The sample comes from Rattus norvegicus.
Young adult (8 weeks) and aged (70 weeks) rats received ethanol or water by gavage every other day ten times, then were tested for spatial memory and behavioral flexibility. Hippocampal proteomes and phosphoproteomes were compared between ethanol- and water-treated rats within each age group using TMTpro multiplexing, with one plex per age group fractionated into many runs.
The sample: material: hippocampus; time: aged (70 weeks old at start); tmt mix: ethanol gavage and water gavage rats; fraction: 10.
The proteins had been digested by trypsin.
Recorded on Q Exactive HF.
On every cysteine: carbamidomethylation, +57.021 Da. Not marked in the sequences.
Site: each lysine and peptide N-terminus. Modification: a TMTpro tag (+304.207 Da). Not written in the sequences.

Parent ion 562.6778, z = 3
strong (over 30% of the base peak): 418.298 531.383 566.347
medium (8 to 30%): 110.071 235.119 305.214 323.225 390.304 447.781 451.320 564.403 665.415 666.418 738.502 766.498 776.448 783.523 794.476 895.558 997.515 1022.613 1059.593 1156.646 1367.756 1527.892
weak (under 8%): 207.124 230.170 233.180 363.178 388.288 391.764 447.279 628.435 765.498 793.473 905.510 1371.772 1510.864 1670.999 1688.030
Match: ILPHQQVDK 99%
Modified residues: only the fixed ones | Monoisotopic mass: 1685.0121 Da | Cleavages seen: 8 of 8 | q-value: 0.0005 | Observed mass: 1685.012 Da | Residues whose order the peaks leave open: none
Fragment annotation: imm(H) (110.071), internal PH-CO (207.124), internal PH (235.119), whole tag (305.214), internal PHQ (363.178), a1 (390.304), b1 (418.298), b5(2+) (447.279), y1 (451.320), b2 (531.383), y2 (566.347), b3 (628.435), y3 (665.415), b4 (765.498), y4-NH3 (776.448), y4 (793.473)